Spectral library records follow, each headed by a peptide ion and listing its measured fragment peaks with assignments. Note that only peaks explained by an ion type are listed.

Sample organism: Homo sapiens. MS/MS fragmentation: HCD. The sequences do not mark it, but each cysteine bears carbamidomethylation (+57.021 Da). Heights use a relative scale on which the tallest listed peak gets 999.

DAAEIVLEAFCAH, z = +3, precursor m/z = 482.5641
102.06 186 imm E
110.07 316 imm H
120.08 999 imm F
156.08 603 y1
159.08 237 a2
169.06 46 b2-H2O
187.07 165 b2
201.09 246 internal-AE
215.14 70 internal-EI-CO
227.11 280 y2
243.13 88 internal-EI
258.11 86 b3
272.12 66 internal-AAE
314.17 147 internal-AEI
387.15 574 b4
500.24 166 b5
534.21 181 y4
605.25 160 y5
716.28 60 y6-H2O
734.30 81 y6
Reliability: 99%

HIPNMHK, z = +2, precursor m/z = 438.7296
110.07 977 imm H
129.10 88 y1-H2O
130.09 80 y1-NH3
147.11 108 y1
212.10 80 internal-PN
223.16 999 a2
241.11 17 internal-MH-CO
251.15 438 b2
266.16 83 y2-H2O
269.10 35 internal-MH
284.17 133 y2
343.14 69 internal-PNM
415.21 58 y3
480.20 103 internal-PNMH
529.26 30 y4
593.29 40 b5
626.31 461 y5
739.40 37 y6
Reliability: 99%

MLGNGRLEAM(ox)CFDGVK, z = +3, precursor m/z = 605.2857
102.06 83 imm E
104.05 557 imm M
120.08 564 imm F
129.10 360 y1-H2O
130.09 200 y1-NH3
133.04 52 imm C(cam)
143.12 63 internal-LG-CO
147.11 411 y1
171.11 46 internal-LG
217.14 999 a2
245.13 154 b2
246.18 38 y2
303.20 265 y3
418.23 24 y4
629.32 53 b6
725.33 62 y6
753.36 482 y14-CH4SO²⁺
776.85 75 y14-NH3²⁺
785.36 678 y14²⁺
809.91 182 y15-CH4SO²⁺
841.91 254 y15²⁺
Reliability: 99%

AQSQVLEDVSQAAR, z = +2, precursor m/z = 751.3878
101.07 49 imm Q
172.11 51 a2
175.12 110 y1
183.08 192 b2-NH3
198.09 25 internal-QS-H2O
200.10 426 b2
200.14 133 internal-QV-CO
216.10 263 internal-QS
228.13 135 internal-QV
246.16 57 y2
269.12 51 b3-H2O
270.11 22 b3-NH3
287.14 75 b3
297.16 29 internal-SQV-H2O
315.17 106 internal-SQV
317.19 74 y3
344.16 57 internal-QSQ
386.20 26 internal-VSQA
397.18 79 b4-H2O
415.20 81 b4
445.25 48 y4
486.27 24 a5
496.25 24 b5-H2O
497.24 29 b5-NH3
514.26 116 b5
532.29 198 y5
599.32 23 y11-H2O²⁺
631.35 205 y6
706.86 25 y13-H2O²⁺
746.38 287 y7
857.41 49 y8-H2O
875.42 547 y8
988.51 999 y9
1087.58 451 y10
1215.63 144 y11
1285.64 23 y12-NH3
1302.67 486 y12
Reliability: 99%

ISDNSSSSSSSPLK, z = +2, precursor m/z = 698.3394
129.10 99 y1-H2O
130.09 37 y1-NH3
147.11 77 y1
173.13 325 a2
201.12 329 b2
316.15 107 b3
317.11 91 internal-SDN
357.25 532 y3
404.14 80 internal-SDNS
430.20 74 b4
444.29 287 y4
499.22 62 b5-H2O
517.23 75 b5
531.31 99 y5
618.35 241 y6
632.79 80 y13-H2O²⁺
633.28 245 y13-NH3²⁺
689.33 88 p-H2O²⁺
689.83 260 p-NH3²⁺
705.38 216 y7
792.42 500 y8
879.45 999 y9
966.48 625 y10
1080.52 389 y11
1178.52 95 y12-NH3
1195.55 645 y12
1264.56 80 y13-H2O
1265.56 267 y13-NH3
1282.58 735 y13
Reliability: 99%